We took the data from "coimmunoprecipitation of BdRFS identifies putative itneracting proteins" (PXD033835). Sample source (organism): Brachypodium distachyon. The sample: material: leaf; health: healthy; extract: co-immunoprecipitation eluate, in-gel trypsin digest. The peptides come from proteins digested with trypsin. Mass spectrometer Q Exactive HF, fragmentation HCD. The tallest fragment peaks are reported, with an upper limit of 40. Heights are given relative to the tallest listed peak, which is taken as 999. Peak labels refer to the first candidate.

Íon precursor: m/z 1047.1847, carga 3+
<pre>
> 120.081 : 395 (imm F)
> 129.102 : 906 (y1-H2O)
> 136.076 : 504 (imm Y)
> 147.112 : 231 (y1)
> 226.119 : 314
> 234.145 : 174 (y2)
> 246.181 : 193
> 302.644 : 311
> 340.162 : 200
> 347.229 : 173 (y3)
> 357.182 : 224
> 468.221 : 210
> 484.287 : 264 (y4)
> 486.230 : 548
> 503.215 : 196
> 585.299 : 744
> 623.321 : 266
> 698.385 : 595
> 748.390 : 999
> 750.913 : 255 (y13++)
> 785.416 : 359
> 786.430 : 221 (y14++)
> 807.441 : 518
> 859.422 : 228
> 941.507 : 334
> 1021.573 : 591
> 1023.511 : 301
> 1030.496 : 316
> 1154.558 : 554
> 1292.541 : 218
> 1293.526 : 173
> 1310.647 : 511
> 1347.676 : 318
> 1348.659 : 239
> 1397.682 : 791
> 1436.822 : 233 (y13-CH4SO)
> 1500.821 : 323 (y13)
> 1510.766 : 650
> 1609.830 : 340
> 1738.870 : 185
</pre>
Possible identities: {"KYDFDNTM[Oxidation]GGFYIAPAFM[Oxidation]DKLVVHLSK": "fairly high, 90%"}
Formula: C145H215N33O41S2
Calculated monoisotopic mass: 3138.5195 Da
Mass error: +4.1 ppm
Bond coverage: 6 of 26
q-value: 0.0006
Source protein: Ribulose bisphosphate carboxylase/oxygenase activase, chloroplastic (LOC100836073, I1IJ15)
Position in protein: 112-138
Taxon: Brachypodium distachyon
Neutral mass: 3138.532 Da
Another precursor seems to contribute: GGNKEVLSGVMFQPFEEVK/2 at m/z 1048.04, with 246.181 is y2, 486.230 is b5, 585.299 is b6, 698.385 is b7, 748.390 is y6, 785.416 is b8, 941.507 is b10, 1023.511 is y8, 1154.558 is y9, 1310.647 is y11, 1347.676 is b13, 1397.682 is y12, 1510.766 is y13, 1609.830 is y14, 1738.870 is y15